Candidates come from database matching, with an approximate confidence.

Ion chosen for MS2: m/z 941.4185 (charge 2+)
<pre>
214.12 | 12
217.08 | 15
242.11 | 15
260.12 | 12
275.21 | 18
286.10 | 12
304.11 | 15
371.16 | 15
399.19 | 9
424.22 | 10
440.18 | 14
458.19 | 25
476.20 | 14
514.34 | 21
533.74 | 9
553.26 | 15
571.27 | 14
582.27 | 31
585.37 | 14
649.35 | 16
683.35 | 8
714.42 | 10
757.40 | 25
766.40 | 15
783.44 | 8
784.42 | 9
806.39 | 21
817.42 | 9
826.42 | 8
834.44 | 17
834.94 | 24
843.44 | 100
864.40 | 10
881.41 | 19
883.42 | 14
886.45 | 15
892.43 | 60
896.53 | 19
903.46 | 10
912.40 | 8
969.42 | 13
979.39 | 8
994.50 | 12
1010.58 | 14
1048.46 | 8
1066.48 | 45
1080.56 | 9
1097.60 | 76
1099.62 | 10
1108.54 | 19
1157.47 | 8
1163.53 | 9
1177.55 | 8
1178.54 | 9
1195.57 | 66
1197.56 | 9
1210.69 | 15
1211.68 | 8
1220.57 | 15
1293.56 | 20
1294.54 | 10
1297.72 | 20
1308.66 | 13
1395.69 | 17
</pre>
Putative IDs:
  TASESISNLS(+79.97)EAGS(+79.97)IKK	confident
PTMs: phosphorylation on S10 and phosphorylation on S14; Chemical formula: C71H126N20O35P2; Calculated monoisotopic mass: 1880.8170 Da; Precursor mass error: +2.9 ppm; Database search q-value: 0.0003; Organism: Homo sapiens; Observed mass: 1880.822 Da
Fragment matches: 275.21 is y2; 683.35 is y6; 979.39 is y8; 1293.56 is y11; 260.12 is b3; 476.20 is b5; 903.46 is b9; 514.34 is y5-H3PO4; 585.37 is y6-H3PO4; 714.42 is y7-H3PO4; 881.41 is y8-H3PO4; 994.50 is y9-H3PO4; 1108.54 is y10-H3PO4; 1195.57 is y11-H3PO4; 1308.66 is y12-H3PO4; 1395.69 is y13-H3PO4; 806.39 is y15-H3PO4 2+; 242.11 is b3-H2O; 371.16 is b4-H2O; 458.19 is b5-H2O; 571.27 is b6-H2O; 892.43 is precursor-H3PO4 2+; 286.10 is int SES-H2O; 304.11 is int SES

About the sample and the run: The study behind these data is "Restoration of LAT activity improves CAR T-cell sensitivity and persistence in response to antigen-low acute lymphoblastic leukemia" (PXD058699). The sample derives from Homo sapiens. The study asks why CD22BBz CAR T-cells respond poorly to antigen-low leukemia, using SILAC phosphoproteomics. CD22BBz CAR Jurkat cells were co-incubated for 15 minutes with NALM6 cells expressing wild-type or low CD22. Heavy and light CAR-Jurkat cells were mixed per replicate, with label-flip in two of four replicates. Conditions of this sample: strain: Jurkat (CD22BBz CAR clone) co-incubated with NALM6; material: cells; time: 15 min co-incubation; extract: phosphopeptides (TiO2 and Fe-NTA enrichment); fraction: high pH fraction 6. The digesting enzyme was trypsin. Note that the data were acquired on Q Exactive HF-X with HCD fragmentation.